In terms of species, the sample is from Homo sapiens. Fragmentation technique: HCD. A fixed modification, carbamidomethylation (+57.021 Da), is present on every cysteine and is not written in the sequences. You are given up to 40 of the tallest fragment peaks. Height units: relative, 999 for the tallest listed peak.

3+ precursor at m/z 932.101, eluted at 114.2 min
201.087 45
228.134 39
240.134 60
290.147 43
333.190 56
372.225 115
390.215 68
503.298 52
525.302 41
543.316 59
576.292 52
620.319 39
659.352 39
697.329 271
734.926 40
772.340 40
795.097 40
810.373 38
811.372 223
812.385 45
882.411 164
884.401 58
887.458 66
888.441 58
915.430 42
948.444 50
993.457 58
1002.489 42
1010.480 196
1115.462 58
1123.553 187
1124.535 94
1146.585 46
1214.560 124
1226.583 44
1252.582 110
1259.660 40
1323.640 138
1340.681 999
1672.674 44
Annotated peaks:
- 290.147: y2 +DR
- 697.329: y5 +PFY
- 811.372: y6 +N
- 882.411: y7 +A
- 1010.480: y8 +Q
- 1123.553: y9 +L
- 1252.582: y10 +E
- 1323.640: y11 +A
- 884.401: b10
- 1115.462: b13 +SSG
- 1214.560: b14 +V
- 993.457: y8-NH3
- 201.087: int AE
- 228.134: int VGA
Call: GSGRPEGGADSSGVGAEAELQANPFYDR - 90%
Elemental formula: C116H176N36O45 | Calculated monoisotopic mass: 2793.2590 Da | Explained intensity: 43% | Taxon: Homo sapiens | Order not shown by the fragments: G1-D10, S11-G13, G15-E17, P24-Y26, D27-R28